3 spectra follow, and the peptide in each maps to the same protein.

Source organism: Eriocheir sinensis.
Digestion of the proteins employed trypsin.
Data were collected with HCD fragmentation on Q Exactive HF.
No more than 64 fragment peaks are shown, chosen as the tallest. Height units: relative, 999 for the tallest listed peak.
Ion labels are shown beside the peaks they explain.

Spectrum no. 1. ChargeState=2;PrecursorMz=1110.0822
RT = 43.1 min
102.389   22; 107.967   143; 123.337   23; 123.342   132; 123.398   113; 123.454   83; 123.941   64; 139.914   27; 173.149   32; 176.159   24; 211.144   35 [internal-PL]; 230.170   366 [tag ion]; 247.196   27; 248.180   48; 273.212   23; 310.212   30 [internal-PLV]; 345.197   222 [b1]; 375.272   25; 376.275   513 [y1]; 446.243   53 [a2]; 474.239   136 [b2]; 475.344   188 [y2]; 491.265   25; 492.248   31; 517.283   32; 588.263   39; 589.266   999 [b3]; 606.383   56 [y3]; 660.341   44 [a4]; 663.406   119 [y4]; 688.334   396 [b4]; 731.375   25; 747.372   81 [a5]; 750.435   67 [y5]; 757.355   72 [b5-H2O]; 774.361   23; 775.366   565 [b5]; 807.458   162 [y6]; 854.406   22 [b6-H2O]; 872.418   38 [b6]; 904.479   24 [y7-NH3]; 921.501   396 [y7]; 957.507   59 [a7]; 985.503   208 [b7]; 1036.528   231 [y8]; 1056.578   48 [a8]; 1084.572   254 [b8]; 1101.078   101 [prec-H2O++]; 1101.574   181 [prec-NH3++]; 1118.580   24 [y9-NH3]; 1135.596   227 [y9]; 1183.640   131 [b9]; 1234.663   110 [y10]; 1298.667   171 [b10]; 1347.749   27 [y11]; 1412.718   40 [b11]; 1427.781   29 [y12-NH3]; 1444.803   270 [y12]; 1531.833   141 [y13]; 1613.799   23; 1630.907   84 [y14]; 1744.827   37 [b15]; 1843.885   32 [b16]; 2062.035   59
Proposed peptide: (tmt)-DEDVSPLVVDNGSGMVK(tmt) [99%]

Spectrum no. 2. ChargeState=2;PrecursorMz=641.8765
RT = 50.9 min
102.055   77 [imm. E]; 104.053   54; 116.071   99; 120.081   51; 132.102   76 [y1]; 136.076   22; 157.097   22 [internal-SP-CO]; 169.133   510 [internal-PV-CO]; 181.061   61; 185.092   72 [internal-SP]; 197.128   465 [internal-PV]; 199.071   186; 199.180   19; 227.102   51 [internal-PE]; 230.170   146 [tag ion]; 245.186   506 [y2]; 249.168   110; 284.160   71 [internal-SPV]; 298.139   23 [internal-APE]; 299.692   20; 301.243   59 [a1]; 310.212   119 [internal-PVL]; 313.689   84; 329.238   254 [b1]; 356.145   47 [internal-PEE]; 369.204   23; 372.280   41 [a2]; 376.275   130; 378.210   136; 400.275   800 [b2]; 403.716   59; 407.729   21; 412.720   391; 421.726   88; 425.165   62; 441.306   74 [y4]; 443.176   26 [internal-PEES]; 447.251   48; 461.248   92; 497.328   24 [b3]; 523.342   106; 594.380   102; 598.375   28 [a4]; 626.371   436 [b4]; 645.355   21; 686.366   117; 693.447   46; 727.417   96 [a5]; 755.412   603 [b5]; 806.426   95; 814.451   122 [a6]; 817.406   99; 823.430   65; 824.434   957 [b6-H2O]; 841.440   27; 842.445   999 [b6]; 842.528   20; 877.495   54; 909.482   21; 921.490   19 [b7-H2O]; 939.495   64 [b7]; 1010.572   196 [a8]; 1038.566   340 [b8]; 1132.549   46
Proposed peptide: (tmt)-VAPEESPVLL [99%]

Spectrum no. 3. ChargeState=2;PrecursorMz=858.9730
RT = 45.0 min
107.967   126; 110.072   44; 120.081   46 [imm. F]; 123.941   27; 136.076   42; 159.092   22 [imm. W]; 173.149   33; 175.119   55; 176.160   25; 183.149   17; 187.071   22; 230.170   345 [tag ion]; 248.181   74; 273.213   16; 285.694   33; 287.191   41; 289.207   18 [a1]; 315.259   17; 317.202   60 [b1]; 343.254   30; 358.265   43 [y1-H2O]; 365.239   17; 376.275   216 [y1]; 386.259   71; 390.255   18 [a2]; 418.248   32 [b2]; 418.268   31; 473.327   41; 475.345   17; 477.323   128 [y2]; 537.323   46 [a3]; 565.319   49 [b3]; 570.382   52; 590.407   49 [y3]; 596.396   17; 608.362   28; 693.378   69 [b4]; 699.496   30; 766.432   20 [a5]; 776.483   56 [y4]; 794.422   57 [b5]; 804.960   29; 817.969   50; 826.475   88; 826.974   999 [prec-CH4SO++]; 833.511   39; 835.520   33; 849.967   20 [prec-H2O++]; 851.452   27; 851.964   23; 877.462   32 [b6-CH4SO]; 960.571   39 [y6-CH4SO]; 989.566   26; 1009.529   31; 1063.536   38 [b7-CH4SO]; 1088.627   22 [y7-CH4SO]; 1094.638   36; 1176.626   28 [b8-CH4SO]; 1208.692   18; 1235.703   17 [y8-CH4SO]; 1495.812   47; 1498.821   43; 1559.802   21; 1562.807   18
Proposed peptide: (tmt)-STFQTM(ox)WITK(tmt) [99%]

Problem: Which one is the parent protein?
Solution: Skeletal muscle actin 1 (ActSK1, A0A0B5J9E4).

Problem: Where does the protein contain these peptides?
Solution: DEDVSPLVVDNGSGMVK (3-19), VAPEESPVLL (97-106), STFQTMWITK (351-360).

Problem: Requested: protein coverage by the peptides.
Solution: Residue count: 37 covered of 376 total (10%).